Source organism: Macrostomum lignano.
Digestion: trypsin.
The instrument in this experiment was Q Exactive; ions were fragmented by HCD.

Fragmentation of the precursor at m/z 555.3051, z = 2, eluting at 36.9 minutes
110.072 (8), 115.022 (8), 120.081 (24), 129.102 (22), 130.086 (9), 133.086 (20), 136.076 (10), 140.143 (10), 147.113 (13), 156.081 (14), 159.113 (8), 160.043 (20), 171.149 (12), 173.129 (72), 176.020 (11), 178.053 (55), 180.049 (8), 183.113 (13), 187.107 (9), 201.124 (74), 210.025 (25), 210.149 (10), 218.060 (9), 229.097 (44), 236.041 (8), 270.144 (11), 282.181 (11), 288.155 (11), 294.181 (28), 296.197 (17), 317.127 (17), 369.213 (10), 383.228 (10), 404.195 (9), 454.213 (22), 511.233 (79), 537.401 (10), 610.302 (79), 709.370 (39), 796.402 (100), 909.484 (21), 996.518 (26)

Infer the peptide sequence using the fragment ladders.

The precursor has m/z 555.3051 and charge 2+, which gives a neutral mass of 1108.596 Da.

y ladder, starting at 19.018 for water plus a proton, read from the C-terminus:
y1 147.113: +128.095 = K
y2 294.181: +147.068 = F
y3 454.213: +160.032 = C(+57.02)
y4 511.233: +57.020 = G
y5 610.302: +99.069 = V
y6 709.370: +99.068 = V
y7 796.402: +87.032 = S
y8 909.484: +113.082 = L/I
y9 996.518: +87.034 = S
Step from the last y ion to MH+: 113.08 = L/I

It matches LSISVVGC[Carbamidomethyl]FK, which is 1108.595 Da by calculation. The masses do not tell L from I, so that choice is not read from the ladders.

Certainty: 0.99
Interpreted peaks: 120.081 F immonium, 129.102 y1-H2O, 130.086 y1-NH3, 147.113 y1, 159.113 int. SV-CO, 173.129 a2, 183.113 b2-H2O, 187.107 int. SV, 201.124 b2, 218.060 int. GC[Carbamidomethyl], 270.144 int. SIS-H2O, 288.155 int. SIS, 294.181 y2, 296.197 b3-H2O, 317.127 int. VGC[Carbamidomethyl], 383.228 b4-H2O, 454.213 y3, 511.233 y4, 610.302 y5, 709.370 y6, 796.402 y7, 909.484 y8, 996.518 y9